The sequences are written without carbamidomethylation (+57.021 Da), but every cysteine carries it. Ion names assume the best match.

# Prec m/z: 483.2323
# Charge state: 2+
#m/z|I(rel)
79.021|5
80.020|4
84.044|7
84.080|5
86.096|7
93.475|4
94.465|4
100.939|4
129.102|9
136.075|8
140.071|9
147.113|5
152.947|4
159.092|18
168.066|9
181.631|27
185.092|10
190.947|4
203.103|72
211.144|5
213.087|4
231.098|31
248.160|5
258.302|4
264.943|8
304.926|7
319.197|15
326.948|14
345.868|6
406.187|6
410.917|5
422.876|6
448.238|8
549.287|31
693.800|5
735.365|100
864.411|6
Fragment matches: {"y1": 147.113, "y2": 248.160, "y3": 319.197, "y4": 448.238, "y5": 549.287, "y6": 735.365, "y7": 864.411, "b2": 231.098, "y1-H2O": 129.102, "b2-H2O": 213.087, "a2": 203.103, "immonium E-H2O": 84.044, "immonium K-NH3": 84.080, "immonium W": 159.092}
Putative IDs: {"TEWTEATK": "99%"}
Molecular formula: C42H64N10O16; Matched intensity: 66%; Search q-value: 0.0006; From protein: Outer membrane protein beta-barrel domain-containing protein (TDE_2508, Q73JV3); Position in protein: 143-150; Stretches of unproven order: none

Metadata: Digestion was done with trypsin. For these measurements the instrument was LTQ Orbitrap. These are deconvoluted peaks, so an ion of higher charge, the precursor included, can appear at its 1+ m/z.